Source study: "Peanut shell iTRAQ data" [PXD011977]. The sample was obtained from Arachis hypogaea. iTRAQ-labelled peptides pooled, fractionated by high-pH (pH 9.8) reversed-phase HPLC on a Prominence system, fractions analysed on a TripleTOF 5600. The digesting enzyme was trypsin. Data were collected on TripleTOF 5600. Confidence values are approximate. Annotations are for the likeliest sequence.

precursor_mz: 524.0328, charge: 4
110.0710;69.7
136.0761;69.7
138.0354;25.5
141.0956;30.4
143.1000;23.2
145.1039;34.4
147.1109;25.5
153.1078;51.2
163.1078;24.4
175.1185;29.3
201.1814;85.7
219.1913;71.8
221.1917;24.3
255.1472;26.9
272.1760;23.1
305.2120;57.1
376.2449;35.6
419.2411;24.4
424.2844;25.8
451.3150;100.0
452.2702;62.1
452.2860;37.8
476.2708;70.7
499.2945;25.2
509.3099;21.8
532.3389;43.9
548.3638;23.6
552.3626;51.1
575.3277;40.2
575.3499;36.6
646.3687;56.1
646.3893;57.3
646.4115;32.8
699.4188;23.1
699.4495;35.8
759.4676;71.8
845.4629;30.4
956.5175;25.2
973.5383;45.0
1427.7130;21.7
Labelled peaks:
175.12 → y1
272.18 → y2
499.29 → y4
845.46 → y7
973.54 → y8
1427.71 → y12
452.29 → b1
255.15 → y2-NH3
956.52 → y8-NH3
424.28 → a1
110.07 → H immonium
Peptide call: [iTRAQ8plex]-FTLSETHQAFQNLPR
Confidence: 0.98
Other candidates: n/a
Modified residues: an iTRAQ 8-plex tag on the N-terminus; Elemental formula: C87[13C]7H145N26[15N]O27; Share of listed intensity explained: 22%; Protein match: Trehalase (Ahy_A04g017367, A0A445DAU2); Residues: 75-89; Protein's organism: Arachis hypogaea; Measured neutral mass: 2092.102 Da